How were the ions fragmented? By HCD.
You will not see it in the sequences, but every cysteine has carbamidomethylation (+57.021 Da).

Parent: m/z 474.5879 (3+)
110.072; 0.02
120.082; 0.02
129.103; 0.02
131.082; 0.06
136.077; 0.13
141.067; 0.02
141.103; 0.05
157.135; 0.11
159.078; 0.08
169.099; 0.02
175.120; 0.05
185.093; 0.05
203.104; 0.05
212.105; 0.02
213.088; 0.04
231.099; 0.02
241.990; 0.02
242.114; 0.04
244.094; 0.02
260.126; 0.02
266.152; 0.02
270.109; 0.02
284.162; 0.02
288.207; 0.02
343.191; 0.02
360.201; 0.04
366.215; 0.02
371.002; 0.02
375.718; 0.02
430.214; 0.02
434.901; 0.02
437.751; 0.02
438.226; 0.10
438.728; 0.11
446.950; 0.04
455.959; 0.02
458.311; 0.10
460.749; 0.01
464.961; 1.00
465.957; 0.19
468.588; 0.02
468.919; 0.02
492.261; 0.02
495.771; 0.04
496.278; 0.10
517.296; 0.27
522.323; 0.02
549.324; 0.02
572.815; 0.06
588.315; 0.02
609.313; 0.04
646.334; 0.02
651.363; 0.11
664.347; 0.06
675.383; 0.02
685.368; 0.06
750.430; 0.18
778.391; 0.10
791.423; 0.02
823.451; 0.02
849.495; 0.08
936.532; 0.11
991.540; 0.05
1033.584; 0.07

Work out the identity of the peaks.
517.296 y9^2+; 750.430 y6; 651.363 y5; 936.532 y8; 159.078 b2; 849.495 y7; 1033.584 y9; 572.815 y10-18^2+; 131.082 a2; 242.114 b3-18; 375.718 y6^2+; 266.152 int(PSV-18); 110.072 imm. H; 468.919 parent-18^3+ isotope; 522.323 y4; 468.588 parent-18^3+; 366.215 y3; 284.162 int(PSV); 260.126 b3; 141.067 b2-18

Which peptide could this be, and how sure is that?
TGTEPSVVERPHL (firm)

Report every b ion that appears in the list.
b2 and b3.

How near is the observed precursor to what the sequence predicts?
Using the theoretical m/z of 474.5843, one obtains an error of +7.6 ppm.

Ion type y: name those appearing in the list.
y3, y4, y5, y6, y7, y8 and y9.